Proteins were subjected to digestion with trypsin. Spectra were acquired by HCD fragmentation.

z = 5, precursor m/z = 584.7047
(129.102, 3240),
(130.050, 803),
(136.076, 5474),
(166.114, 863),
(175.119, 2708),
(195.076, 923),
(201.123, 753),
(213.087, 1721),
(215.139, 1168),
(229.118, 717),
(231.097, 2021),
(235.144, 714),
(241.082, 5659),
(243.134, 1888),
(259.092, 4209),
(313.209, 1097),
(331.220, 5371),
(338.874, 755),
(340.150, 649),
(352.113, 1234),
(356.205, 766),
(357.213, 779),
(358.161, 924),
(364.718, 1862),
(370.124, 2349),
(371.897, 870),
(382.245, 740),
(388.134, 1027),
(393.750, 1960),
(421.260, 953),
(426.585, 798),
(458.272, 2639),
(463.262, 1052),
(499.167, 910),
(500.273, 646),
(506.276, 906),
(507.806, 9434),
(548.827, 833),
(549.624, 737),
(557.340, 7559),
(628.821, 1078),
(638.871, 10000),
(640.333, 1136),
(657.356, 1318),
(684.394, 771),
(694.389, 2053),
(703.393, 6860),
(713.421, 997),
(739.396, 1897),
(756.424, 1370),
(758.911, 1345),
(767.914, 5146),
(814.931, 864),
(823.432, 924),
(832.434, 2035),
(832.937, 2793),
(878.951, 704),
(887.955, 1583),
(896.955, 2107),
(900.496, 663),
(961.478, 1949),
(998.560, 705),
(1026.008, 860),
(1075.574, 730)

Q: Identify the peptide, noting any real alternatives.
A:
* (carb)-KKVEEVLEEEEEEYVVEKVLDRR, confident, 98%

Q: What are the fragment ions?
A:
136.076	Imm-Y
166.114	y2++
175.119	y1
201.123	internal VE-CO
215.139	internal LE-CO
229.118	internal VE
231.097	internal EE-CO
241.082	internal EE-H2O
243.134	internal LE
259.092	internal EE
313.209	y2-H2O
331.220	y2
338.874	y8+++
340.150	internal VEE-H2O
357.213	internal KVE
358.161	internal VEE
370.124	internal EEE-H2O
371.897	y9+++
382.245	b3-NH3
388.134	internal EEE
393.750	y6++
458.272	y7++
507.806	y8++
548.827	y9-NH3++
557.340	y9++
628.821	b10++
638.871	y10++
640.333	b5-NH3
657.356	b5
694.389	y11-H2O++
703.393	y11++
739.396	b6-NH3
756.424	b6
758.911	y12-H2O++
767.914	y12++
823.432	y13-H2O++
832.434	y13++
832.937	y13++ isotope
887.955	y14-H2O++
896.955	y14++
961.478	y15++
1026.008	y16++

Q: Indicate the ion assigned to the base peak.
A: m/z 638.871 corresponds to y10++, i.e. the last 10 residues (YVVEKVLDRR), charge 2+.

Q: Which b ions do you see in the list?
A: b5, b6 and b10.